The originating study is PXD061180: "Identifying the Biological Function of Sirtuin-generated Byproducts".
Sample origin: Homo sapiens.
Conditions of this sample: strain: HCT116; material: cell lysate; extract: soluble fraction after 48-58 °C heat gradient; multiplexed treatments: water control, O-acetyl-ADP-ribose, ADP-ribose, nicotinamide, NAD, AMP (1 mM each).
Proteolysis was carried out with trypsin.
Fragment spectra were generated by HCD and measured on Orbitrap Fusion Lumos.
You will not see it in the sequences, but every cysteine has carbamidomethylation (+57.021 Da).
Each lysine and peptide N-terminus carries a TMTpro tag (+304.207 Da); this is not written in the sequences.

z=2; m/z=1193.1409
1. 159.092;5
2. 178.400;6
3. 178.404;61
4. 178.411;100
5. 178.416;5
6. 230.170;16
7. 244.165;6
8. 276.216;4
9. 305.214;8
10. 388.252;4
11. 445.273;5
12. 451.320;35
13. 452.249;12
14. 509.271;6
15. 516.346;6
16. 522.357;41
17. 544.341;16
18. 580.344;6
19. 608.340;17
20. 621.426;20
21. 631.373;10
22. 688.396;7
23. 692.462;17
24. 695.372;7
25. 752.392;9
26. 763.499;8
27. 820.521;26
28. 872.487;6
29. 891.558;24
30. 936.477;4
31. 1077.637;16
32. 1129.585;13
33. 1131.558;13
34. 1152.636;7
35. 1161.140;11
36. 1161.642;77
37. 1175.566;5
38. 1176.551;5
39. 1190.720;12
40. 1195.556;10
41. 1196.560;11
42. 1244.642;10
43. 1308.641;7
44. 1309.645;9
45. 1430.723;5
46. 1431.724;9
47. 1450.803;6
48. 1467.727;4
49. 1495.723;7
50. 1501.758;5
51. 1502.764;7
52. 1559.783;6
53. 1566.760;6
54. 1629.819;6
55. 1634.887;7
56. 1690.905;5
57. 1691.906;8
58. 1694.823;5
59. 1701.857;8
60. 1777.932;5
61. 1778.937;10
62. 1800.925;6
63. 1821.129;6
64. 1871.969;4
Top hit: M[+15.9949]GVSGPSGSDLWAGAAVAK - 0.99
Mods: oxidation on M1
Formula: C92[13C]14H171N23[15N]4O32S
Backbone bonds with an ion: 15 of 18
From protein: PAS domain-containing serine/threonine-protein kinase (PASK, Q96RG2)
Residues: 576-594
Species: Homo sapiens
Observed mass: 2384.267 Da
Stretches of unproven order: P6-S7, G8-D10
Marked peaks: 159.092: imm W, 305.214: whole tag, 445.273: b2-CH4SO, 451.320: y1, 452.249: b1, 509.271: b2, 522.357: y2, 544.341: b3-CH4SO, 580.344: a3, 608.340: b3, 621.426: y3, 631.373: b4-CH4SO, 688.396: b5-CH4SO, 692.462: y4, 695.372: b4, 752.392: b5, 763.499: y5, 820.521: y6, 891.558: y7, 936.477: b7, 1077.637: y8, 1131.558: b10-CH4SO, 1161.140: p-CH4SO 2+, 1190.720: y9, 1195.556: b10, 1196.560: b10 iso1, 1244.642: b11-CH4SO, 1308.641: b11, 1309.645: b11 iso1, 1430.723: b12-CH4SO, 1501.758: b13-CH4SO, 1502.764: b13-CH4SO iso1, 1629.819: b15-CH4SO, 1690.905: y15, 1691.906: y15 iso1, 1777.932: y16, 1778.937: y16 iso1